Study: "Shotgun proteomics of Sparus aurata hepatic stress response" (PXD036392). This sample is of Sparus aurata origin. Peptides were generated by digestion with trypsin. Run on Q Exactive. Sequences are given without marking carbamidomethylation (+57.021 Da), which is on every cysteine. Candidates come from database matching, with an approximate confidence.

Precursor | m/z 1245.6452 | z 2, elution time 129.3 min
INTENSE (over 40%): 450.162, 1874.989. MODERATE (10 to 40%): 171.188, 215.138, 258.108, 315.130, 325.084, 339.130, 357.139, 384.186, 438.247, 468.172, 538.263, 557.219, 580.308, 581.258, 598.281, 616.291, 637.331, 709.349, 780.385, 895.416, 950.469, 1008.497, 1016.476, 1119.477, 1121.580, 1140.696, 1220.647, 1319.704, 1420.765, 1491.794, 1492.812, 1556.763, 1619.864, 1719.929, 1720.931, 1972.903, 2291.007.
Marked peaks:
y5	580.308
y6 +E	709.349
y7 +A	780.385
y8 +D	895.416
y9 +L	1008.497
y10 +L	1121.580
y11 +V	1220.647
y12 +V	1319.704
y13 +T	1420.765
y14 +A	1491.794
y15 +Q	1619.864
y18 +PGT	1874.989
b2 +QE	258.108
b3 +G	315.130
b6 +STL	616.291
b6-18	598.281
int(TL)	215.138
int(PGTQ)	384.186
Peptide matches: {"QEGSTLPGTQATVVLLDAEYGNVK": 0.99}
Chemical formula: C108H176N28O39 | Precursor error: +4.4 ppm | Bond coverage: 14 of 23 | Source protein: Ketimine reductase mu-crystallin (CRYM, A0A671WTW6) | Residues: 82-105 | Protein's organism: Sparus aurata